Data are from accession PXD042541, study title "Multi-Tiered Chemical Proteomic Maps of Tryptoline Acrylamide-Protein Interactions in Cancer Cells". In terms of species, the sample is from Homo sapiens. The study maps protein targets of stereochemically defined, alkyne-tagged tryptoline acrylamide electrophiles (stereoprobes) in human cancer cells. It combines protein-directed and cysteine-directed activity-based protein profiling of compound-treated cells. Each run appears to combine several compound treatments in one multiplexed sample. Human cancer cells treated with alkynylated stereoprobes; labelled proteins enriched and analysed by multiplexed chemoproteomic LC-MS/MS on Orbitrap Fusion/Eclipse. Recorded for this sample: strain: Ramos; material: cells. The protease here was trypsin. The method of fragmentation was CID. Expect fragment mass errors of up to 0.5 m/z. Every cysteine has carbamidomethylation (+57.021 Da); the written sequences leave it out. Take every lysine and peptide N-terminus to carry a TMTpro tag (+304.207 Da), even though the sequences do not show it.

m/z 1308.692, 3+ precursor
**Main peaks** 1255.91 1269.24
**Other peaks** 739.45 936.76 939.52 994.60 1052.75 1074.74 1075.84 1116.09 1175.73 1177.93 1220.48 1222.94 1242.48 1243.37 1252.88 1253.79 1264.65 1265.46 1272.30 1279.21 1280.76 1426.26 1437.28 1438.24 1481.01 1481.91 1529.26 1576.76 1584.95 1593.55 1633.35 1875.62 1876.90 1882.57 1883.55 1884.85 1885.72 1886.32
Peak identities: [(1074.74, "y9"), (936.76, "y13++"), (1222.94, "y18++"), (1529.26, "y24++"), (1593.55, "y25++ +E"), (739.45, "b4"), (939.52, "b6 +EA"), (1052.75, "b7 +I"), (1252.88, "b9 +AE"), (1481.01, "b11 +LD"), (1576.76, "b23++"), (1875.62, "b28++"), (1075.84, "y9 13C"), (1253.79, "b9 13C"), (1481.91, "b11 13C")]
Leading candidate: TAFDEAIAELDTLNEDSYKDSTLIMQLLR
Confidence in the match: 90%
PTMs: only the fixed ones; From protein: 14-3-3 protein theta (YWHAQ, P27348); Residues: 194-222; Precursor neutral mass: 3923.054 Da